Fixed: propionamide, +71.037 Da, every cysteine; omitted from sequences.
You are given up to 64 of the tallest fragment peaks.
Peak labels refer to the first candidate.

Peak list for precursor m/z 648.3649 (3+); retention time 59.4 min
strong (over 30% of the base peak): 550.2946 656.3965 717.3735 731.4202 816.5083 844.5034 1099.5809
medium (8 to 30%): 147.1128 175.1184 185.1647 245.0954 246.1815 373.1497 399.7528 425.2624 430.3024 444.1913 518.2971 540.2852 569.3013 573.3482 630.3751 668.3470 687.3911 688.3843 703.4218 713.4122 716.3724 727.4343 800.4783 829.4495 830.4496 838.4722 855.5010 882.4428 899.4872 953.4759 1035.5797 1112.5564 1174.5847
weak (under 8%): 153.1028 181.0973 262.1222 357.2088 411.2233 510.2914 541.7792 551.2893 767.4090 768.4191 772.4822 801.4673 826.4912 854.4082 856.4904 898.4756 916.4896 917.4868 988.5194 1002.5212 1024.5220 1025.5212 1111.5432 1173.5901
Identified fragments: {"147.1128": "y1", "246.1815": "y2", "430.3024": "y4", "656.3965": "y6", "727.4343": "y7", "855.5010": "y8", "1002.5212": "y9", "1099.5809": "y10", "550.2946": "y10++", "573.3482": "b5", "630.3751": "b6", "731.4202": "b7", "844.5034": "b8", "838.4722": "y8-NH3", "1035.5797": "y10-CH4SO", "518.2971": "y10-CH4SO++", "541.7792": "y10-NH3++", "713.4122": "b7-H2O", "357.2088": "b7-H2O++", "826.4912": "b8-H2O", "703.4218": "a7", "816.5083": "a8", "245.0954": "internal PM(ox)", "411.2233": "internal APEL", "444.1913": "internal PM(ox)QA", "510.2914": "internal PELAV"}
Best match: RFVGLGTLPM(ox)QAPELAVK
Conf.: 99%
Next best: none in contention
Modifications: oxidation on M10 | Calculated mass: 1942.0710 Da | Precursor error: +1.0 ppm | Matched intensity: 61% | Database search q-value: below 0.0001 | Protein match: 2-amino-3-carboxymuconate-6-semialdehyde decarboxylase (ACMSD, Q0II68) | Residues the ladder does not order: R1-L5, P13-E14, L15-A16

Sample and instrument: Sample origin: Bos taurus. Sample details: strain: German Holstein; material: kidney cortex and medulla; medium: total mixed ration, 15% crude protein. Protein digestion was performed with trypsin. Measured on Q Exactive HF.